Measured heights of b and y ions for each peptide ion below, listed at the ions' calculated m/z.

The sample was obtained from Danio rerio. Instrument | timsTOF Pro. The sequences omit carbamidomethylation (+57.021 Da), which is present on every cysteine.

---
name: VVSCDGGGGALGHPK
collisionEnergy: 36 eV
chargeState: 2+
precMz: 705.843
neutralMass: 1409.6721
masses: [244.17,286.18,381.22,438.25,446.21,551.33,561.23,618.26,622.37,675.28,679.39,732.30,736.41,793.43,850.45,860.36,965.48,973.44,1030.46,1125.51,1167.52,1212.54]
heights: [50,57,49,100,34,27,23,28,27,21,57,24,76,60,71,6,46,16,15,56,7,64]
ann: ["y2","b3","y3","y4","b4","y5","b5","b6","y6","b7","y7","b8","y8","y9","y10","b10","y11","b11","b12","y12","b13","y13"]

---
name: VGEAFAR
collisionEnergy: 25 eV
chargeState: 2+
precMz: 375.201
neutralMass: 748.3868
masses: [246.16,286.14,393.22,464.26,575.28,593.30,650.33]
heights: [48,66,54,88,14,46,100]
ann: ["y2","b3","y3","y4","b6","y5","y6"]

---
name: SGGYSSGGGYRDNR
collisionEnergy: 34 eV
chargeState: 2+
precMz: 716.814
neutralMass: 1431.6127
masses: [202.08,289.16,404.19,452.18,539.21,560.29,710.27,723.35,780.37,837.40,894.42,1029.44,1144.47]
heights: [53,100,14,11,63,55,11,51,12,10,11,26,14]
ann: ["b3","y2","y3","b5","b6","y4","b9","y5","y6","y7","y8","b11","b12"]

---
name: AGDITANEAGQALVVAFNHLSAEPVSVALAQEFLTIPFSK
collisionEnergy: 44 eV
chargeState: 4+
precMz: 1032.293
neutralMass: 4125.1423
masses: [234.14,244.09,357.18,381.21,458.22,478.27,529.26,591.35,605.33,640.85,643.30,692.40,697.39,732.91,772.35,805.48,843.38,875.49,900.41,924.02,940.47,952.55,988.54,997.01,1024.06,1028.46,1040.53,1067.58,1076.05,1081.59,1099.50,1124.12,1140.57,1192.65,1209.65,1212.59,1238.63,1280.69,1282.14,1311.65,1323.20,1358.72,1367.20,1393.77,1423.74,1459.26,1464.81]
heights: [51,29,35,23,29,98,28,46,24,11,24,37,24,25,10,100,21,13,15,28,12,72,28,17,17,17,21,10,40,19,13,24,28,27,7,10,11,40,11,19,19,11,17,15,5,12,15]
ann: ["y2","b3","b4","y3","b5","y4","b6","y5","y10++","y11++","b7","y6","y12++","y13++","b8","y7","b9","y16++","b10","y17++","b19++","y8","y18++","b20++","y19++","b11","b21++","y20++","b22++","y9","b12","y21++","b23++","y22++","y10","b13","b25++","y11","b26++","b14","y24++","y25++","b28++","y12","b29++","b30++","y13"]

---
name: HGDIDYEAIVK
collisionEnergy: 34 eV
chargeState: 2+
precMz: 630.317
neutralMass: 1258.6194
masses: [195.09,246.18,310.11,359.27,423.20,430.30,538.23,559.34,701.29,722.41,830.33,837.44,901.37,950.52,1014.45,1065.55,1113.52,1122.57]
heights: [11,18,18,15,44,78,100,15,91,28,83,6,84,7,12,14,13,12]
ann: ["b2","y2","b3","y3","b4","y4","b5","y5","b6","y6","b7","y7","b8","y8","b9","y9","b10","y10"]

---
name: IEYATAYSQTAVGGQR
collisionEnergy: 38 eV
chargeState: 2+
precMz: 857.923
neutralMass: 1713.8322
masses: [243.13,303.18,360.20,406.20,417.22,477.23,516.29,578.28,587.33,649.32,688.37,812.38,816.43,899.41,903.46,1027.47,1066.53,1137.56,1238.61,1309.65]
heights: [36,13,46,100,82,79,48,51,75,30,34,40,36,18,31,31,42,22,32,13]
ann: ["b2","y2","y3","b3","y4","b4","y5","b5","y6","b6","y7","b7","y8","b8","y9","b9","y10","y11","y12","y13"]

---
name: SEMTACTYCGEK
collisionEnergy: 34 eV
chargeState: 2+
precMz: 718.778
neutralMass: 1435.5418
masses: [217.08,333.18,348.12,449.17,493.21,520.21,656.27,680.24,757.32,917.35,988.39,1089.43,1220.47]
heights: [57,54,16,85,66,43,74,50,50,100,91,35,46]
ann: ["b2","y3","b3","b4","y4","b5","y5","b6","y6","y7","y8","y9","y10"]

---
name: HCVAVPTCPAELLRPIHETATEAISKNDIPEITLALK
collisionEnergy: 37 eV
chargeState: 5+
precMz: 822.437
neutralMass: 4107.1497
masses: [260.20,284.14,298.10,331.23,332.67,383.19,397.17,442.78,444.32,463.20,468.20,511.73,545.37,547.25,567.27,658.45,668.31,677.90,721.42,765.37,777.96,787.49,802.91,813.48,851.43,878.00,884.55,907.97,925.40,928.52,964.04,976.50,997.63,1041.02,1079.09,1112.66,1226.70]
heights: [8,22,3,11,19,13,26,49,11,13,56,14,20,19,100,7,3,23,12,34,26,13,25,11,3,14,59,13,24,4,7,11,9,4,15,13,14]
ann: ["y2","b5++","b2","y3","b6++","b7++","b3","y8++","y4","b8++","b4","b9++","y5","b10++","b5","y6","b12++","y12++","y13++","b7","y14++","y7","b14++","y15++","b15++","y16++","y8","b16++","b8","y17++","y18++","b17++","y9","b18++","y20++","y10","y11"]

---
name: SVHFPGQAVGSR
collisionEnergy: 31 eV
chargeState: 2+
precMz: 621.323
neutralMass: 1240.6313
masses: [319.17,324.17,418.24,471.24,489.28,568.29,617.34,625.31,674.36,753.37,771.41,824.40,918.48,1055.54]
heights: [24,64,12,51,13,8,9,10,16,6,100,10,44,22]
ann: ["y3","b3","y4","b4","y5","b5","y6","b6","y7","b7","y8","b8","y9","y10"]

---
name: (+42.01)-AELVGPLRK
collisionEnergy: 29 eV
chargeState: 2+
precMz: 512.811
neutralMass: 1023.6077
masses: [243.10,303.21,356.18,416.30,455.25,512.27,513.35,570.37,669.44,782.52,878.51,911.57]
heights: [21,11,23,5,8,11,14,15,100,28,4,8]
ann: ["b2","y2","b3","y3","b4","b5","y4","y5","y6","y7","b8","y8"]

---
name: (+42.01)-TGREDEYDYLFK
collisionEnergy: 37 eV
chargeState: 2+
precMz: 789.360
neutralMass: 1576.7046
masses: [294.18,357.19,407.27,570.33,601.26,685.36,730.30,848.42,893.36,977.46,1008.39,1092.49,1171.45,1284.54,1431.61]
heights: [100,53,76,64,30,12,75,16,57,49,72,12,29,33,38]
ann: ["y2","b3","y3","y4","b5","y5","b6","y6","b7","y7","b8","y8","b9","b10","b11"]

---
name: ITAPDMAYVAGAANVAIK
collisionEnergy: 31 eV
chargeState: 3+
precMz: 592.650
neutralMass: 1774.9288
masses: [260.20,331.23,372.22,407.74,430.30,457.28,498.26,544.35,615.38,629.30,686.42,700.33,743.44,745.89,781.41,814.48,863.40,913.55,962.47,1076.61,1090.52,1147.65]
heights: [15,26,33,42,14,31,8,30,35,22,40,22,100,29,34,69,30,6,7,6,25,7]
ann: ["y2","y3","y8++","y9++","y4","y10++","b5","y5","y6","b6","y7","b7","y8","y15++","y16++","y9","b8","y10","b9","y11","b11","y12"]

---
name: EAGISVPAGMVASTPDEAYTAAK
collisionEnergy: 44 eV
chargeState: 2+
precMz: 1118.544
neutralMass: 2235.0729
masses: [258.11,289.19,371.19,390.23,458.22,557.29,624.34,654.35,725.38,753.38,782.40,913.44,965.46,1012.51,1066.51,1083.55,1153.54,1170.58,1224.57,1271.63,1511.70]
heights: [79,78,75,14,100,94,41,67,35,36,95,40,35,95,14,81,36,32,33,14,38]
ann: ["b3","y3","b4","y4","b5","b6","y6","b7","b8","y7","b9","b10","y9","b11","y10","b12","y11","b13","y12","b14","y15"]

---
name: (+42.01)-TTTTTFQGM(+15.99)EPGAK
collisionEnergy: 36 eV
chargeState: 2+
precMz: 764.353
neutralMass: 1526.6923
masses: [275.17,346.16,372.22,447.21,501.27,548.26,648.30,705.32,833.38,980.45,1081.50,1182.55]
heights: [9,30,100,45,51,18,30,82,64,21,42,21]
ann: ["y3","b3","y4","b4","y5","b5","y6","y7","y8","y9","y10","y11"]